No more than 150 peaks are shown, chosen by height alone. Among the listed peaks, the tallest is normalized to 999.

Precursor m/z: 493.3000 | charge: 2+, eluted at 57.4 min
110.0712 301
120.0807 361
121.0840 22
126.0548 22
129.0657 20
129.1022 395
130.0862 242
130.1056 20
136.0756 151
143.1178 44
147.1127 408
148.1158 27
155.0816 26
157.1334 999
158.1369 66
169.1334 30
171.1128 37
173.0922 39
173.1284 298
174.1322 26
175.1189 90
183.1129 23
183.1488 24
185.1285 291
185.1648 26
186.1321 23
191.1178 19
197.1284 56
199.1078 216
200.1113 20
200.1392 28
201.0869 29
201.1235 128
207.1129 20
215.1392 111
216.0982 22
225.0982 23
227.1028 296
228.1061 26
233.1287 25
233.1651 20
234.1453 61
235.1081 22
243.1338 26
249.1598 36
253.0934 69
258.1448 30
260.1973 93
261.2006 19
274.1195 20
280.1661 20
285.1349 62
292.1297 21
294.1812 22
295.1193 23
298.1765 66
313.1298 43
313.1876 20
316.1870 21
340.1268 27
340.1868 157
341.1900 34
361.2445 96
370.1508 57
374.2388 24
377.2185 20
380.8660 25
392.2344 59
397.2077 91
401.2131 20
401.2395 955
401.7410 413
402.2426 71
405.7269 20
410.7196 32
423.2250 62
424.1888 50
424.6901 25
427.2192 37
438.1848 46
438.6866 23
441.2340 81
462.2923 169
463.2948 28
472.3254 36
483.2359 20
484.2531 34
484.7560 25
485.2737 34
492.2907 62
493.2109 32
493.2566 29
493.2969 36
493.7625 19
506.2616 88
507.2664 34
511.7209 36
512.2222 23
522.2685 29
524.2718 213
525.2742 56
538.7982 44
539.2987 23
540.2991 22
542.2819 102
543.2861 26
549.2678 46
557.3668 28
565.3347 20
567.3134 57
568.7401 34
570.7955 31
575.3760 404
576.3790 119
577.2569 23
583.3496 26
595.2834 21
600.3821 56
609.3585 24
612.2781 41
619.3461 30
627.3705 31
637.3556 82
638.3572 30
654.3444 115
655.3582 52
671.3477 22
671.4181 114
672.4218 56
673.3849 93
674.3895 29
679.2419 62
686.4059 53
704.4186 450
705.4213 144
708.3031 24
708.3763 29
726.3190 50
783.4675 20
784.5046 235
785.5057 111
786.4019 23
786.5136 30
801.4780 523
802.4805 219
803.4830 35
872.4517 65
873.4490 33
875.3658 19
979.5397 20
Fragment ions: y1-H2O (129.1022); y1-NH3 (130.0862); y1-H2O isotope (130.1056); y1 (147.1127); y1 isotope (148.1158); a2 (157.1334); a2 isotope (158.1369); b2 (185.1285); b2 isotope (186.1321); int. LT-H2O (197.1284); int. PE-CO (199.1078); int. PE-CO isotope (200.1113); int. LT (215.1392); int. PE (227.1028); int. PE isotope (228.1061); int. EL (243.1338); y2 (260.1973); y2 isotope (261.2006); int. LTT-H2O (298.1765); int. LTT (316.1870); int. LPE (340.1868); int. LPE isotope (341.1900); y3 (361.2445); y7-H2O++ (392.2344); y7++ (401.2395); y7++ isotope (401.7410); y7++ 2nd isotope (402.2426); int. PELT (441.2340); y4 (462.2923); y4 isotope (463.2948); prec++ (493.2969); int. PELTT (542.2819); int. PELTT isotope (543.2861); y5-H2O (557.3668); y5 (575.3760); y5 isotope (576.3790); y6-H2O (686.4059); y6 (704.4186); y6 isotope (705.4213); y7-H2O (783.4675); y7 (801.4780); y7 isotope (802.4805); y7 2nd isotope (803.4830)
Best hit: ALPELTTIK
Estimated confidence: 99%
Mods: none; Share of listed intensity explained: 58%; Bonds covered: 7 of 8; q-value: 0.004; From protein: Gamma-glutamyl phosphate reductase (proA, A0A857DIY0); Residues: 398-406; Organism: Dehalobacter restrictus; Observed mass: 984.585 Da; Stretches of unproven order: A1-L2

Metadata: Organism(s): Dehalobacter restrictus. Cleaved with trypsin. Note that the data were acquired on Orbitrap Exploris 480 with HCD fragmentation.